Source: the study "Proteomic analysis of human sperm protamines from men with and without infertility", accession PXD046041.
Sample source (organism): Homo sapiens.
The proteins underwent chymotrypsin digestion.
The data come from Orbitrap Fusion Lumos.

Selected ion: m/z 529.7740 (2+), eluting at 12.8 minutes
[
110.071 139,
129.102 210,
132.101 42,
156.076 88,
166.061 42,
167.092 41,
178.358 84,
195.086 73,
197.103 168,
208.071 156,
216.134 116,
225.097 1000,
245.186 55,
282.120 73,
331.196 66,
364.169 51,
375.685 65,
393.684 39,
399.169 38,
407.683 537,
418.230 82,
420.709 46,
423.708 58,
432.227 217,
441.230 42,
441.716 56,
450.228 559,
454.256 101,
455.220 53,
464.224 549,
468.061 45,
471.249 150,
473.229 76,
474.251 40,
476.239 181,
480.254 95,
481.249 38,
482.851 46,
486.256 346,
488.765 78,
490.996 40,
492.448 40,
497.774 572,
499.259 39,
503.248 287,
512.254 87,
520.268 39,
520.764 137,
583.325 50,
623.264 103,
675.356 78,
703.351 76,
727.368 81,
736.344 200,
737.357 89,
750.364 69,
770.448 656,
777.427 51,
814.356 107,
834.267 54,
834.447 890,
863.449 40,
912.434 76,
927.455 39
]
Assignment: SHGTRM(ox)QII 0.99
Modifications: oxidation on M6 | Chemical formula: C43H75N15O14S | Precursor error: -0.4 ppm | Backbone bonds with an ion: 5 of 8 | Protein: Acrosomal protein SP-10 (ACRV1, P26436) | Species: Homo sapiens
What each peak is:
[
110.071 139 immonium H,
129.102 210 ?,
132.101 42 y(1),
156.076 88 ?,
166.061 42 ?,
167.092 41 internal-HG-28,
178.358 84 ?,
195.086 73 internal-HG,
197.103 168 a(2),
208.071 156 ?,
216.134 116 ?,
225.097 1000 b(2),
245.186 55 y(2),
282.120 73 b(3),
331.196 66 ?,
364.169 51 ?,
375.685 65 ?,
393.684 39 ?,
399.169 38 b(7)-17^2+,
407.683 537 b(7)^2+,
418.230 82 ?,
420.709 46 ?,
423.708 58 ?,
432.227 217 ?,
441.230 42 ?,
441.716 56 ?,
450.228 559 ?,
454.256 101 y(8)-64^2+,
455.220 53 b(8)-18^2+,
464.224 549 b(8)^2+,
468.061 45 ?,
471.249 150 ?,
473.229 76 ?,
474.251 40 ?,
476.239 181 ?,
480.254 95 ?,
481.249 38 ?,
482.851 46 ?,
486.256 346 y(8)^2+,
488.765 78 ?,
490.996 40 ?,
492.448 40 ?,
497.774 572 precursor-64^2+,
499.259 39 ?,
503.248 287 y(4)-17,
512.254 87 ?,
520.268 39 ?,
520.764 137 precursor-18^2+,
583.325 50 ?,
623.264 103 ?,
675.356 78 ?,
703.351 76 ?,
727.368 81 ?,
736.344 200 ?,
737.357 89 ?,
750.364 69 b(7)-64,
770.448 656 y(7)-64,
777.427 51 y(6),
814.356 107 b(7),
834.267 54 ?,
834.447 890 y(7),
863.449 40 b(8)-64,
912.434 76 ?,
927.455 39 ?
]